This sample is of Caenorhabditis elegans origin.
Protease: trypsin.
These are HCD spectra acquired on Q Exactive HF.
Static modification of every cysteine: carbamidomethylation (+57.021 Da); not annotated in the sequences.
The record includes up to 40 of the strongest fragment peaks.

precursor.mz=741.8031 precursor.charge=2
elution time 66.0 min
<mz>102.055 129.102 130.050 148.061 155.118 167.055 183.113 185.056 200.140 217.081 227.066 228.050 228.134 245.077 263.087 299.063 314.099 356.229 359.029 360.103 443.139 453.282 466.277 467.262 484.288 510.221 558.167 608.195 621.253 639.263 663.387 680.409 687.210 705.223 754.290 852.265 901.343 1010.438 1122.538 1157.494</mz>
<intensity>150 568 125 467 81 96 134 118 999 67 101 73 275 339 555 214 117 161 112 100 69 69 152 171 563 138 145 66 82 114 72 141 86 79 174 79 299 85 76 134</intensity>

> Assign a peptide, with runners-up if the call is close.
NLKQPVT(ph)DDEDE
Posterior probability: 99%
Not ruled out: none

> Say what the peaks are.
[(102.055, "imm(E)"), (130.050, "y1-H2O"), (148.061, "y1"), (200.140, "a2"), (228.134, "b2"), (245.077, "y2-H2O"), (263.087, "y2"), (356.229, "b3"), (360.103, "DDE internal"), (453.282, "KQPV internal"), (466.277, "b4-H2O"), (467.262, "b4-NH3"), (484.288, "b4"), (608.195, "PVT(ph)DD internal"), (663.387, "b6-NH3"), (680.409, "b6"), (705.223, "y6-H3PO4"), (901.343, "y8-H3PO4"), (1122.538, "b10-H3PO4"), (1157.494, "y10-H3PO4")]

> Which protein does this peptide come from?
Uso1_p115_head domain-containing protein (uso-1, G5EGG0), residues 930 to 941.

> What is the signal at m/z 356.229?
The ion b3 accounts for m/z 356.229: the first 3 residues (NLK), charge 1+.

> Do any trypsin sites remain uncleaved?
n = 1; after K3.